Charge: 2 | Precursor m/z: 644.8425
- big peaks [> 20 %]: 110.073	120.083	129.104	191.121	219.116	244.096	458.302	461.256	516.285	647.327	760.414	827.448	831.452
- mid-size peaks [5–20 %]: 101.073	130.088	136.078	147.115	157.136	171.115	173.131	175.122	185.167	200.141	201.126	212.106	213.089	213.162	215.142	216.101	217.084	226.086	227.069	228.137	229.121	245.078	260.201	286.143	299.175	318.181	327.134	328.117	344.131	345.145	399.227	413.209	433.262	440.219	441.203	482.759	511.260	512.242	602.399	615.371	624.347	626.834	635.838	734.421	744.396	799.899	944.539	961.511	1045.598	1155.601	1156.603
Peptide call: QDTLAIMPTGGGK (0.99)
Elemental formula: C54H93N15O19S; Theoretical neutral mass: 1287.6493 Da; Precursor error: +16.4 ppm; Intensity explained: 40%; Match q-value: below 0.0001; Protein match: DNA helicase RecQ (recQ, A0AAW8R9C3); Organism: Carnobacterium divergens; Stretches of unproven order: Q1-D2, P8-T9
Peak annotations:
* 147.115 = y1
* 318.181 = y4
* 516.285 = y6
* 647.327 = y7
* 760.414 = y8
* 831.452 = y9
* 944.539 = y10
* 244.096 = b2
* 345.145 = b3
* 129.104 = y1-H2O
* 130.088 = y1-NH3
* 226.086 = b2-H2O
* 227.069 = b2-NH3
* 327.134 = b3-H2O
* 328.117 = b3-NH3
* 440.219 = b4-H2O
* 441.203 = b4-NH3
* 511.260 = b5-H2O
* 512.242 = b5-NH3
* 624.347 = b6-H2O
* 101.073 = a1
* 216.101 = a2
* 635.838 = precursor-H2O^2

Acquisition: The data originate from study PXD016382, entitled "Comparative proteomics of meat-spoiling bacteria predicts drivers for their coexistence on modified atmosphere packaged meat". Sample conditions: material: bacterial cells; medium: meat simulation medium; time: exponential growth phase. Digestion of the proteins employed trypsin. For these measurements the instrument was Q Exactive HF-X and fragmentation was done by HCD.